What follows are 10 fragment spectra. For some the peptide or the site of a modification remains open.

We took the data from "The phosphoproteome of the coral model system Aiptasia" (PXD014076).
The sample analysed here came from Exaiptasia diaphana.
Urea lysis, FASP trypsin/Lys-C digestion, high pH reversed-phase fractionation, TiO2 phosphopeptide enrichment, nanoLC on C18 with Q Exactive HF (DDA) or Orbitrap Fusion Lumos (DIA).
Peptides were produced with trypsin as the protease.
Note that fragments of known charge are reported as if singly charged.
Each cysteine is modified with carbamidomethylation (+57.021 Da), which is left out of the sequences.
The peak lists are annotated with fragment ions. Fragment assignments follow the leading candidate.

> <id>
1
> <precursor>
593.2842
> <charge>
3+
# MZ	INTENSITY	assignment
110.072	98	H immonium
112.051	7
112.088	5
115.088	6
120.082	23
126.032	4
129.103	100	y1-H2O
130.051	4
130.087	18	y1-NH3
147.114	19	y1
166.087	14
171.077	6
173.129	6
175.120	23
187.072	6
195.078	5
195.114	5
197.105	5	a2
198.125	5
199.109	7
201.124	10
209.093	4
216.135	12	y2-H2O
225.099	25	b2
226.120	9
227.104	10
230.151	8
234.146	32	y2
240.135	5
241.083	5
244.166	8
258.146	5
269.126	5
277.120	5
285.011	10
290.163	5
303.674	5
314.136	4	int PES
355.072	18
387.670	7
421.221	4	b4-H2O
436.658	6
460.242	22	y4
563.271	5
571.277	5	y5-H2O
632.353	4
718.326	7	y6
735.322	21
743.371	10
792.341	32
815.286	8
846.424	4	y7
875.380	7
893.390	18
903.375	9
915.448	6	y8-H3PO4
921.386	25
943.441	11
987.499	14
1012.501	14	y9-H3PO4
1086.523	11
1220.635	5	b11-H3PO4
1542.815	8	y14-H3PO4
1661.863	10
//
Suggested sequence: HSLTKTPS(ph)KEEPESK (favoured, 65%) or HSLTKT(ph)PSKEEPESK (outside chance, 30%)
Localization is not certain.

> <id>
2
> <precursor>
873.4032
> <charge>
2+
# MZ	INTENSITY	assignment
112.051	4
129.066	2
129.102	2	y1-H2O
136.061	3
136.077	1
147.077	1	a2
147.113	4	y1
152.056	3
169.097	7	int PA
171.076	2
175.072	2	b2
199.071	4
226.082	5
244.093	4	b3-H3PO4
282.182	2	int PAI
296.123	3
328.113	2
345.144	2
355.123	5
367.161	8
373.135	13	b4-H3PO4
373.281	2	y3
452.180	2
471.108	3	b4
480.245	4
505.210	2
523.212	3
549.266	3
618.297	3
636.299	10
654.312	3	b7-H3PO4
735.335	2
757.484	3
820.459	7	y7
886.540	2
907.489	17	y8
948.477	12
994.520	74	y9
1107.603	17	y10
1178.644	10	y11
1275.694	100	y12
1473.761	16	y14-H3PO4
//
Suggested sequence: SSS(ph)EPAISSGQFDIIK (probable, 90%)
Mods: phosphorylation on S3
Chemical formula: C72H117N18O30P
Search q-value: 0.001
Taxon: Exaiptasia diaphana

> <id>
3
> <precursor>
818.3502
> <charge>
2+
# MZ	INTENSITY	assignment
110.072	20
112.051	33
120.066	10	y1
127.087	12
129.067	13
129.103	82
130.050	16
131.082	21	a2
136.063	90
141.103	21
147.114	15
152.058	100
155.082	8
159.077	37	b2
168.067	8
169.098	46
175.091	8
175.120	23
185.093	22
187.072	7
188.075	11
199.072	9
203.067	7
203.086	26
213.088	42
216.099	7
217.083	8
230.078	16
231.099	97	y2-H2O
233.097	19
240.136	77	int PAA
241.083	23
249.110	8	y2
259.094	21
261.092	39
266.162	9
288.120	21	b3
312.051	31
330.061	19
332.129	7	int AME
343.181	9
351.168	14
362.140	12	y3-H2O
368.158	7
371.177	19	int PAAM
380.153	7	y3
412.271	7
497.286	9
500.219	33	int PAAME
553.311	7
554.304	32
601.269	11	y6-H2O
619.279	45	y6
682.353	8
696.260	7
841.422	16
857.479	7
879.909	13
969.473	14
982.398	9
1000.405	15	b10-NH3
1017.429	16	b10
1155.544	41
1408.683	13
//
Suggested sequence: SAETTNNNGQPAAMET (probable, 90%)
Mods: none
Chemical formula: C63H102N20O29S
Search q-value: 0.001

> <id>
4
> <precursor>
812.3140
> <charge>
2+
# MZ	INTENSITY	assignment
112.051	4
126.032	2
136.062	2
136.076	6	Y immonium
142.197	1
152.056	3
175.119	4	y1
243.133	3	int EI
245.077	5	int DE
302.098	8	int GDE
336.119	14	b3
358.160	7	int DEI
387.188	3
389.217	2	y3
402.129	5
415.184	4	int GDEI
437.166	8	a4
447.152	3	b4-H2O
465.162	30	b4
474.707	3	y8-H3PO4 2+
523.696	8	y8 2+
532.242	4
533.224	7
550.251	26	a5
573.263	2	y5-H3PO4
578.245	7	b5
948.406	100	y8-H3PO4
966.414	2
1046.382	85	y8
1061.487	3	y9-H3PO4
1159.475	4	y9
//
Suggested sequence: YGDEIPYDS(ph)DVDR (secure, 99%)
Mods: phosphorylation on S9
Chemical formula: C66H95N16O30P
Taxon: Exaiptasia diaphana

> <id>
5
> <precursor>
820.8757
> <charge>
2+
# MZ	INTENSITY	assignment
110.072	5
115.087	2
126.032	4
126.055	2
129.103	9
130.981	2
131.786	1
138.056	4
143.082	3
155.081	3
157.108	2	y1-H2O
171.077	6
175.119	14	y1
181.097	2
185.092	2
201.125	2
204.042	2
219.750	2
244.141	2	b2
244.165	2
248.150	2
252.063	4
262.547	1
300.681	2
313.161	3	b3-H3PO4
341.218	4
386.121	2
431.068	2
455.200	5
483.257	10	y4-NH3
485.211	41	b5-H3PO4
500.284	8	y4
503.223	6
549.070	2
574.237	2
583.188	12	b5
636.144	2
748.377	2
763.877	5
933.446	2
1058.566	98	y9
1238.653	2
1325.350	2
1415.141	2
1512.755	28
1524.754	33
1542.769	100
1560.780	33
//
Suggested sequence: RSS(ph)GDPFNTVPVER (probable, 85%) or RS(ph)SGDPFNTVPVER (outside chance, 5%)
Localization is not certain.
Mods: phosphorylation on S3
Chemical formula: C66H106N21O26P
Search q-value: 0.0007
Taxon: Exaiptasia diaphana

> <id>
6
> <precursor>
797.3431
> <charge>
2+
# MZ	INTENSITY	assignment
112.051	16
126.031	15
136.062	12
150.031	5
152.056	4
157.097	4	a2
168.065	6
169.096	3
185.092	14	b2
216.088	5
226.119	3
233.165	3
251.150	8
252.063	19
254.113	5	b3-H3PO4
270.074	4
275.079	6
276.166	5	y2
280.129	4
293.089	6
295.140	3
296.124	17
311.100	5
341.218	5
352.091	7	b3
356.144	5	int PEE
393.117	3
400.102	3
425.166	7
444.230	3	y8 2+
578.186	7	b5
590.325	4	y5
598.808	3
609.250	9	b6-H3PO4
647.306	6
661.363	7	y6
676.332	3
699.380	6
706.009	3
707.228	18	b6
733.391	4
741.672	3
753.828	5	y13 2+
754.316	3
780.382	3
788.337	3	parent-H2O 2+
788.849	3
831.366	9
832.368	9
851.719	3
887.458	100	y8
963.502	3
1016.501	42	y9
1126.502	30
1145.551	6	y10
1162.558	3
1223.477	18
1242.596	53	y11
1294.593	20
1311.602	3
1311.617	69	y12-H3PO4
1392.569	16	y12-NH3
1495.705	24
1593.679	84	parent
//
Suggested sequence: SPS(ph)PEEPEASQVTR (secure, 99%)
Mods: phosphorylation on S3
Chemical formula: C62H101N18O29P
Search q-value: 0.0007
Taxon: Exaiptasia diaphana

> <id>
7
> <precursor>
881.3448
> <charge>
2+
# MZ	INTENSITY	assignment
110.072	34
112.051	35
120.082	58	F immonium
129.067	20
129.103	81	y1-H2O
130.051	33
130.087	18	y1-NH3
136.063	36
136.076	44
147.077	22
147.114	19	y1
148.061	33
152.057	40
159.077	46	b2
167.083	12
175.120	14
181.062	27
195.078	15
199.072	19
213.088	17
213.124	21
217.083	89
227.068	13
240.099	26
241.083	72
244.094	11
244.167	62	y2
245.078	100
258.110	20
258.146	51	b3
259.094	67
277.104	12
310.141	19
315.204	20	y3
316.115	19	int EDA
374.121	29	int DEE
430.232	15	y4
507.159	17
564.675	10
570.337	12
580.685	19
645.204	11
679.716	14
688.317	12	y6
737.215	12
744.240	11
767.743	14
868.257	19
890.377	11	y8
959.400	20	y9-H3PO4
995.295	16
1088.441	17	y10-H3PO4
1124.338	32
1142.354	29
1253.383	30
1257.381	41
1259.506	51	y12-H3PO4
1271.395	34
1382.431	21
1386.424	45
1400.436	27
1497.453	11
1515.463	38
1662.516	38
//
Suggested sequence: SAVFGNES(ph)SDEEDAPK (probable, 95%) or SAVFGNESS(ph)DEEDAPK (outside chance, 5%)
Localization is not certain.
Mods: phosphorylation on S8
Chemical formula: C69H105N18O34P
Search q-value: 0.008

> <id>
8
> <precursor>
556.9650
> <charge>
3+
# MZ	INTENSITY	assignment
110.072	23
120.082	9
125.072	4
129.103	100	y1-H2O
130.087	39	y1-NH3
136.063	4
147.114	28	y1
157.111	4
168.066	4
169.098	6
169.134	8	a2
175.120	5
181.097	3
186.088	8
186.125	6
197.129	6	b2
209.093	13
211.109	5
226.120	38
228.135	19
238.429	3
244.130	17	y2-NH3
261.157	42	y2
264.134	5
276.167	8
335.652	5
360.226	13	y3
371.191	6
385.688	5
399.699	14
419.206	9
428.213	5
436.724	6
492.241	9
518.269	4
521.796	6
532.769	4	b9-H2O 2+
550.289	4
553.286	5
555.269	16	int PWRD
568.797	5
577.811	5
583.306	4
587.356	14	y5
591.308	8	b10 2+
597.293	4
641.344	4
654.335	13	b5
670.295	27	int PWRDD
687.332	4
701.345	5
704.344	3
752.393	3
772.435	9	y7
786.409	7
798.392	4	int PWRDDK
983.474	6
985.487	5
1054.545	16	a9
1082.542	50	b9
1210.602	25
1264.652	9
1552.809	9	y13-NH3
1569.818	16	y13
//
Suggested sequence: VPWRDDKGQVQVNK (secure, 99%)
Mods: none
Chemical formula: C73H117N23O22
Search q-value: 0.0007
Taxon: Exaiptasia diaphana

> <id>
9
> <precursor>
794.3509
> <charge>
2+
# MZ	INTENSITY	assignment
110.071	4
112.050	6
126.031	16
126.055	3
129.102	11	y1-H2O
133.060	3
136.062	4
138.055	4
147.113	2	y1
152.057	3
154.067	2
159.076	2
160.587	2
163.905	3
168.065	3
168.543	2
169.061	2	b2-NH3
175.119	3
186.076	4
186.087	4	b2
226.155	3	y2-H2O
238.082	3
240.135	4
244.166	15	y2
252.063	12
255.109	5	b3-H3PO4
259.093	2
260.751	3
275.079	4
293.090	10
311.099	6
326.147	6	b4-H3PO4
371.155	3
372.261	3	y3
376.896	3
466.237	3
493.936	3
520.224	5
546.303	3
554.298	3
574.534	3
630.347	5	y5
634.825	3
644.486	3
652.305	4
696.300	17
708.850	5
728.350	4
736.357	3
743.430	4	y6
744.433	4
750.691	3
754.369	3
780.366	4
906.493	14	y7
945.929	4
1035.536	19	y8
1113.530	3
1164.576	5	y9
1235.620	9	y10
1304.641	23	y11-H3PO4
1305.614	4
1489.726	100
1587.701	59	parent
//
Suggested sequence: GQS(ph)AEEYLEEKPK (secure, 99%)
Mods: phosphorylation on S3
Chemical formula: C65H103N16O28P
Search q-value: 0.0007
Taxon: Exaiptasia diaphana

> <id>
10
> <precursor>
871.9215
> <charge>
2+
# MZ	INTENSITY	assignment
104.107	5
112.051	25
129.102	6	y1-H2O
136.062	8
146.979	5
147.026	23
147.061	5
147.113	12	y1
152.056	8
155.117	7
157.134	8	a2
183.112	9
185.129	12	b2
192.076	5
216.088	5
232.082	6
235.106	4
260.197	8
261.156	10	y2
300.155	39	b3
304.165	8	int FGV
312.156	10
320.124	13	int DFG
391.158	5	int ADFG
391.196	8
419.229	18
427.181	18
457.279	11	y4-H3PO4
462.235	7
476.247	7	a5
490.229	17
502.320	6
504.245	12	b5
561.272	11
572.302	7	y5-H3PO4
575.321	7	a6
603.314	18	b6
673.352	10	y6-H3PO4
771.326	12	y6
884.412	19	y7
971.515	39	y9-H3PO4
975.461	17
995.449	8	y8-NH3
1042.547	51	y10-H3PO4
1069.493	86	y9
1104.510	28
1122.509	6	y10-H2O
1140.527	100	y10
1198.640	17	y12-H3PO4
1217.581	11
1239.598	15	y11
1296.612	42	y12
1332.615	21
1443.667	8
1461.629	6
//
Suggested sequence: LADFGVAGQLTDT(ph)LNK (secure, 98%)
Mods: phosphorylation on T13
Chemical formula: C73H120N19O28P
Taxon: Exaiptasia diaphana